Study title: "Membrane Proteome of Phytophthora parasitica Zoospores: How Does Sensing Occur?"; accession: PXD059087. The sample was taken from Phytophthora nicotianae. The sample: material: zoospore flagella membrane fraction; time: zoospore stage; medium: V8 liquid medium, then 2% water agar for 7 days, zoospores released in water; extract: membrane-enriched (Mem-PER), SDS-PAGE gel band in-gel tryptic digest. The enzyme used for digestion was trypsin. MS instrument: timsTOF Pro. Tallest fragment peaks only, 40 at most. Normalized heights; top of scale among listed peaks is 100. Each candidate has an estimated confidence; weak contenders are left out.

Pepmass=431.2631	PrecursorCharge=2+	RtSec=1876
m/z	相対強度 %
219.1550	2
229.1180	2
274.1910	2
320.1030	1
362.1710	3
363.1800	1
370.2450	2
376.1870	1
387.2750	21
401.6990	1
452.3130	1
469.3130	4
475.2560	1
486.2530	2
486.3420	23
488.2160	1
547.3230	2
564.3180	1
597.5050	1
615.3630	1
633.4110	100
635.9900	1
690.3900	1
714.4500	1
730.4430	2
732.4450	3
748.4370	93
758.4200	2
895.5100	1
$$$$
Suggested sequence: LDFVLVR (secure)
Mods: none
Calculated monoisotopic mass: 860.5120 Da
Error: -0.4 ppm
Intensity explained: 91%
Neutral mass: 860.512 Da
Stretches of unproven order: V6-R7
Ions assigned:
mz,ion
229.1180,b2
274.1910,y2
362.1710,int. DFV
370.2450,y3-NH3
376.1870,b3
387.2750,y3
469.3130,y4-NH3
475.2560,b4
486.3420,y4
633.4110,y5
748.4370,y6